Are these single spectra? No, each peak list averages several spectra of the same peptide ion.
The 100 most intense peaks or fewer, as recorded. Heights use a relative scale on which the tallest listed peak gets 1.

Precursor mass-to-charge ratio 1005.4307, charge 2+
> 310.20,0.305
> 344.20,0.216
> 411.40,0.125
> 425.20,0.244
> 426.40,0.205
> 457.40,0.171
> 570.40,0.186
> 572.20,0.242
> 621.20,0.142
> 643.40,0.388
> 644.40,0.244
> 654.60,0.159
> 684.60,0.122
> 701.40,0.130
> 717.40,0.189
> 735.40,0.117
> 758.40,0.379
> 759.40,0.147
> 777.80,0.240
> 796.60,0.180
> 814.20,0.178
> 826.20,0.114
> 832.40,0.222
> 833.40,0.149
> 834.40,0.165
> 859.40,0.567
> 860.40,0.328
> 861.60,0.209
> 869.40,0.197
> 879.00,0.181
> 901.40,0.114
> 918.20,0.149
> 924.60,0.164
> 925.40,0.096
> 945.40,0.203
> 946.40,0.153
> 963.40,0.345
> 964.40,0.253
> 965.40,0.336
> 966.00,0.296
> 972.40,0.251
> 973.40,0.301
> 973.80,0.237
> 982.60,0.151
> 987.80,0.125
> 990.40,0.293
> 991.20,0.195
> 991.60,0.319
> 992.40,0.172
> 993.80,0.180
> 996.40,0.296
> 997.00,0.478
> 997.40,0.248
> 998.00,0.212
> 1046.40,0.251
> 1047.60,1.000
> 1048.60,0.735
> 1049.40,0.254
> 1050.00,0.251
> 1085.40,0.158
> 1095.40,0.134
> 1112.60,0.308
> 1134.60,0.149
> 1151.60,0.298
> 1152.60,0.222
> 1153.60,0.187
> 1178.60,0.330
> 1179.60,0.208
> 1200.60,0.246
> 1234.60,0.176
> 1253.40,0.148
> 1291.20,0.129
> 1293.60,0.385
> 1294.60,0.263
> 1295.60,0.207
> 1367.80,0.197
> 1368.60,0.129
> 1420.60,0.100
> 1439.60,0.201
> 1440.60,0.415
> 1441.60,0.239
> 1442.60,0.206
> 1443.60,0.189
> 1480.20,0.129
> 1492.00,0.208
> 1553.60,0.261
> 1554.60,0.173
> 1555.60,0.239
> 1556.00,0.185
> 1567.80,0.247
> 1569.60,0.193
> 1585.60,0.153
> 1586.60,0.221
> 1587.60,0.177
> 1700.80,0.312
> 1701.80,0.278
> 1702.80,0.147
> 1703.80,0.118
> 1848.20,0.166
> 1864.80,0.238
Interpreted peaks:
ion	m/z
y2	310.20
b3	344.20
y3	425.20
b4	457.40
b5	570.40
y4	572.20
y5	643.40
b6	717.40
y6	758.40
y6 iso1	759.40
b7	832.40
b7 iso1	833.40
y7	859.40
y7 iso1	860.40
b8-18	945.40
b8-18 iso1	946.40
b8	963.40
b8 iso1	964.40
y8	990.40
parent-18^2+	996.40
y9	1047.60
y9 iso1	1048.60
b10	1151.60
b10 iso1	1152.60
y10	1178.60
y10 iso1	1179.60
b11-18	1234.60
y11	1293.60
y11 iso1	1294.60
b12	1367.80
b13-18	1420.60
y12	1440.60
y12 iso1	1441.60
y13	1553.60
y13 iso1	1554.60
b14-18	1567.80
b14	1585.60
b15	1700.80
b15 iso1	1701.80
Peptide: LDDILM[Oxidation]DMGMTDAFDYK
Estimated confidence: high
Molecular formula: C86H132N18O31S3
Calculated mass: 2008.8468 Da
Backbone bonds with an ion: 13 of 16

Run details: Sampled organism(s): Danio rerio. Fragmentation method: CID. Fragment tolerance: 0.5 m/z.